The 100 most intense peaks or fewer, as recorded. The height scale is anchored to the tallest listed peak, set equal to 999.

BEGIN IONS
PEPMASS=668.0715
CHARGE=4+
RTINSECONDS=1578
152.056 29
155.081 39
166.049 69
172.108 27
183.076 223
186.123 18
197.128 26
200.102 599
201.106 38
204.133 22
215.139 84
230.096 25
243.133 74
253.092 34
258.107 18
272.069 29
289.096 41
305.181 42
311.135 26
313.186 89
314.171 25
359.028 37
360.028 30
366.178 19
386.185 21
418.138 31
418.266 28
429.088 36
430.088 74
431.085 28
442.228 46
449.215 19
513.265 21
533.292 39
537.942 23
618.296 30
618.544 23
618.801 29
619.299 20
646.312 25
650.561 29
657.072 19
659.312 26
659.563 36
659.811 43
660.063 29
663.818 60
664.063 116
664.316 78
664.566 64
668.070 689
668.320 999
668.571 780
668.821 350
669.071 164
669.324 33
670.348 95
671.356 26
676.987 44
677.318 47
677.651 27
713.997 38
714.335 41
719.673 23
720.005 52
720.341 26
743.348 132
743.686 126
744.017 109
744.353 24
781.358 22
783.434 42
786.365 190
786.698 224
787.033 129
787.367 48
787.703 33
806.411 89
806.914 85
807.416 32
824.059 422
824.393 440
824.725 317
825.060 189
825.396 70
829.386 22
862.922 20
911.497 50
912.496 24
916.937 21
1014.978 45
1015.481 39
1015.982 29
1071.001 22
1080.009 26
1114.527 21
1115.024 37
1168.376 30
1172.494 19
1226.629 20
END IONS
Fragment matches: a2 172.108; b2-NH3 183.076; y2-H2O 186.123; int IT-H2O 197.128; b2 200.102; b2 M+1 201.106; y2 204.133; int IT 215.139; int LE 243.133; int HD 253.092; int QE 258.107; int QC[+57.0215] 289.096; y3 305.181; b3 313.186; int LEA 314.171; int IHD 366.178; int PC[+57.0215]K 386.185; int C[+57.0215]QE 418.138; y4 418.266; b4 442.228; b5 513.265; y5 533.292; y14+++ 537.942; y21++++ 618.296; y21++++ M+1 618.544; prec-NH3++++ 663.818; prec-NH3++++ M+1 664.063; prec-NH3++++ M+2 664.316; prec-NH3++++ M+3 664.566; prec++++ 668.070; prec++++ M+1 668.320; prec++++ M+2 668.571; prec++++ M+3 668.821; y6 670.348; y6 M+1 671.356; y17+++ 676.987; y17+++ M+1 677.318; y17+++ M+2 677.651; y18+++ 719.673; y18+++ M+1 720.005; y18+++ M+2 720.341; y19+++ 743.348; y19+++ M+1 743.686; y19+++ M+2 744.017; y19+++ M+3 744.353; y7 783.434; y20+++ 786.365; y20+++ M+1 786.698; y20+++ M+2 787.033; y20+++ M+3 787.367; y14++ 806.411; y14++ M+1 806.914; y14++ M+2 807.416; y21+++ 824.059; y21+++ M+1 824.393; y21+++ M+2 824.725; y21+++ M+3 825.060; y8 911.497; y8 M+1 912.496; y17++ 1014.978; y17++ M+1 1015.481; y17++ M+2 1015.982; y19++ 1114.527; y19++ M+1 1115.024; y11 1226.629
Putative peptide: AQLEAQC[+57.0215]QEPC[+57.0215]KDTVQIHDITGK, probability 0.99
Mods: carbamidomethylation on C7 and carbamidomethylation on C11 | Formula: C110H181N33O40S2 | Theoretical neutral mass: 2668.2585 Da | Precursor error: -0.6 ppm | Precursor neutral mass: 2668.257 Da

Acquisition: Protease for the digest: trypsin. Fragmentation method: HCD.